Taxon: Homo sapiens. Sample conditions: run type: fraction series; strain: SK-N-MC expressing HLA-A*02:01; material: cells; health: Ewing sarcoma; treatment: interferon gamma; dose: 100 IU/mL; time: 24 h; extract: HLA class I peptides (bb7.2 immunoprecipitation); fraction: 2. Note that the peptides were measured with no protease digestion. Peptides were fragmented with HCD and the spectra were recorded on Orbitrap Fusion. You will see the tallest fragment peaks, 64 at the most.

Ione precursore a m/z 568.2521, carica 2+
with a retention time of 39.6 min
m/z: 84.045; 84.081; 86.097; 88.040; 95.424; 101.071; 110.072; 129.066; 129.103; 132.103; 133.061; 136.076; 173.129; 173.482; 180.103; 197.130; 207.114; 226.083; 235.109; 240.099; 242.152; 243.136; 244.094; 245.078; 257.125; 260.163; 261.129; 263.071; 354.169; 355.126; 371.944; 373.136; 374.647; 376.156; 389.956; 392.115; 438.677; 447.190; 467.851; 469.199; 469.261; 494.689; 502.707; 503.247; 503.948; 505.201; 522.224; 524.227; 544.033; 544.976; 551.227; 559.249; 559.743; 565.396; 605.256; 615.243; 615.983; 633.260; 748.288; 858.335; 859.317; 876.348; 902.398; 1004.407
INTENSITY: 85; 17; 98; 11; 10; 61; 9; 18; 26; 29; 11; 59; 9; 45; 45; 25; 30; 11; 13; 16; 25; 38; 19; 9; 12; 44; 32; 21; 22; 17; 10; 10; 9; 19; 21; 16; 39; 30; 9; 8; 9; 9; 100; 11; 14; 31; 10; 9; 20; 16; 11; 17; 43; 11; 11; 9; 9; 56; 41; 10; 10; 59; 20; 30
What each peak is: y1 +L at 132.103, y2 +Q at 260.163, y4 +DQ at 503.247, b2 +IM[+15.9949] at 261.129, b3 +D at 376.156, b4 +E at 505.201, b5 +Q at 633.260, b6 +D at 748.288, b7 +Q at 876.348, b8 +Q at 1004.407, y2-H2O at 242.152, y2-NH3 at 243.136, b2-CH4SO at 197.130, b7-H2O at 858.335, b7-NH3 at 859.317, prec-H2O++ at 559.249, prec-NH3++ at 559.743, internal-DEQ-H2O at 355.126, internal-DEQ at 373.136, internal-M[+15.9949]DE at 392.115, imm(E-H2O) at 84.045, imm(L/I) at 86.097, imm(D) at 88.040, imm(Q) at 101.071
Proposed peptides:
1. IM[+15.9949]DEQDQQL | very strong, 99%
Molecular formula: C45H74N12O20S
Error: +2.9 ppm
Explained intensity: 51%
Backbone bonds with an ion: 7 of 8
Order taken from the database: I1-M2